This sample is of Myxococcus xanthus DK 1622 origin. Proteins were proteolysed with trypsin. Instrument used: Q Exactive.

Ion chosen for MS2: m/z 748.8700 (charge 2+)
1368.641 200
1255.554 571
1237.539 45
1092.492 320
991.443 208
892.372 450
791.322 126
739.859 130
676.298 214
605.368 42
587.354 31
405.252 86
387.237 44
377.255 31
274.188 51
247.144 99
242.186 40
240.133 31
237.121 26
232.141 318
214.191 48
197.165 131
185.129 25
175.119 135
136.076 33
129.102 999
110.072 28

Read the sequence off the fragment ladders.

The uncharged mass of the precursor at m/z 748.8700 (2+) is 1495.725 Da.

y ladder (C-terminus first), start = water + proton (19.018):
y1 175.119: +156.101 = R
y2 232.141: +57.022 = G
y ion 676.298: +444.157 = unidentified residues
y ion 791.322: +115.024 = D
y ion 892.372: +101.050 = T
y ion 991.443: +99.071 = V
y ion 1092.492: +101.049 = T
y ion 1255.554: +163.062 = Y
y ion 1368.641: +113.087 = L/I
Last y ion to MH+: 128.09 = K

b ions read from the N-terminal end; the starting point is a proton (1.007):
b2 242.186: +241.179 = a gap that fits K + L/I (order open)
b3 405.252: +163.066 = Y
b5 605.368: +200.116 = a gap that fits L/I + S, or T + V (order open)

These steps get as far as KLYTVTD{444.157}GR, leaving the gaps open. L = Leu or Ile.

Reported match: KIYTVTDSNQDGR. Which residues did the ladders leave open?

The gap of 444.157 is SNQD, calculated 444.160.
Peptide mass: 1495.727 Da (calculated).

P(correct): 99%
Identified fragments: 136.076 [imm. Y] | 175.119 [y(1)] | 214.191 [a(2)] | 232.141 [y(2)] | 242.186 [b(2)] | 377.255 [a(3)] | 387.237 [b(3)-H2O] | 405.252 [b(3)] | 587.354 [b(5)-H2O] | 605.368 [b(5)] | 676.298 [y(6)] | 739.859 [precursor-H2O++] | 791.322 [y(7)] | 892.372 [y(8)] | 991.443 [y(9)] | 1092.492 [y(10)] | 1237.539 [y(11)-H2O] | 1255.554 [y(11)] | 1368.641 [y(12)]